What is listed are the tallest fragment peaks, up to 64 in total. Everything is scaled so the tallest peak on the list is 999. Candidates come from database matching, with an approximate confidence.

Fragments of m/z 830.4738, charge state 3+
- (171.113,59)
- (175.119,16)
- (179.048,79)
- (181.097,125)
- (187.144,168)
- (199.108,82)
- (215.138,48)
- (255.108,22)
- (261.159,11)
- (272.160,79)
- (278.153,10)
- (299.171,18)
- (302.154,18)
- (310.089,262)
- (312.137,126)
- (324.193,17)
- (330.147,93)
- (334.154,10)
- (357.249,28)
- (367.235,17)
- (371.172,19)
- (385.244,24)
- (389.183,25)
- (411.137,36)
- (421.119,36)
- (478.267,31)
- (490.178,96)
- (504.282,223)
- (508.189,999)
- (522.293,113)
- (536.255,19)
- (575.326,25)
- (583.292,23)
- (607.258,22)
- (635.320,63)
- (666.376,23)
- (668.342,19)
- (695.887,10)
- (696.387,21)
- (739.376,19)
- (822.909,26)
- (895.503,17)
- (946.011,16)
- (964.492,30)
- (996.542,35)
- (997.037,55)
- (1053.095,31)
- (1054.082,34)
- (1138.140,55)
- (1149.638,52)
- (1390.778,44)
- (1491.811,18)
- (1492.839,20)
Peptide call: TLGLLTTNALTPVKEQIISFAMK - secure
Modified residues: none
Elemental formula: C113H193N27O33S
Precursor mass error: +0.8 ppm
Intensity explained: 20%
Backbone bonds with an ion: 11 of 22
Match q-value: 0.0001
Protein match: Ubiquinone biosynthesis monooxygenase COQ6, mitochondrial (NEMVEDRAFT_v1g182839, A7RWT5)
Neutral mass: 2488.400 Da
Ion assignments:
mz,ion
278.153,y2
583.292,y5
696.387,y6
1390.778,y12
695.887,y12^2+
1491.811,y13
895.503,y16^2+
946.011,y17^2+
996.542,y18^2+
1053.095,y19^2+
1138.140,y21^2+
215.138,b2
272.160,b3
385.244,b4
367.235,b4-18
187.144,a2
357.249,a4
997.037,y18^2+ iso1

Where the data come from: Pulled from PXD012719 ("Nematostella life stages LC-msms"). Sample species: Nematostella vectensis. The peptides result from digestion with trypsin. How were the spectra acquired? On Q Exactive, using HCD.